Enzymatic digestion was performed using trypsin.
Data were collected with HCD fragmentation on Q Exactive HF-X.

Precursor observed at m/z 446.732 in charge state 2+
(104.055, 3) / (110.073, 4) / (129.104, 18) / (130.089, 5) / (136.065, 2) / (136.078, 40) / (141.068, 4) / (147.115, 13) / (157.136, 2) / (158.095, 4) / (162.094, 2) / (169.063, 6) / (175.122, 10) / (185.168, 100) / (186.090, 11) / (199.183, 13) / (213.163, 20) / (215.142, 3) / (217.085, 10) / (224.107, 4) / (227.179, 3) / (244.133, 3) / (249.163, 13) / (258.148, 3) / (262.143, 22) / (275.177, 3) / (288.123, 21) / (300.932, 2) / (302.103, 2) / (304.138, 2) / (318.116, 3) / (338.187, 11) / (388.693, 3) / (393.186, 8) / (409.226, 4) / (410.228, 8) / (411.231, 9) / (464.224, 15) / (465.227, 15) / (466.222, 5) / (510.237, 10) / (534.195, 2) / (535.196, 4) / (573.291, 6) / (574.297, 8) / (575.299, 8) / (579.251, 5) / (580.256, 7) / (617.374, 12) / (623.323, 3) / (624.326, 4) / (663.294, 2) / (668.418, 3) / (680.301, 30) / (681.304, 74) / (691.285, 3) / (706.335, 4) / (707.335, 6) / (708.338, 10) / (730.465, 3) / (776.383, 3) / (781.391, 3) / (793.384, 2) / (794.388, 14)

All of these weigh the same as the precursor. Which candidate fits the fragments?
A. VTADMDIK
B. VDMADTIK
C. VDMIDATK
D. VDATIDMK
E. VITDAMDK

The answer is VITDAMDK, option E. Number of matched b and y ions: 2 for A, 2 for B, 2 for C, 3 for D and 8 for E.

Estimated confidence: 0.99
Fragment assignments: a2 at 185.168, y6 at 680.301, y2 at 262.143, TDA internal at 288.123, b2 at 213.163, y1-H2O at 129.104, y4 at 464.224, y1 at 147.115, b4-H2O at 411.231, y3 at 393.186, y1-NH3 at 130.089, y5 at 579.251, DAM internal at 318.116, immonium M at 104.055, y2-H2O at 244.133, y7 at 793.384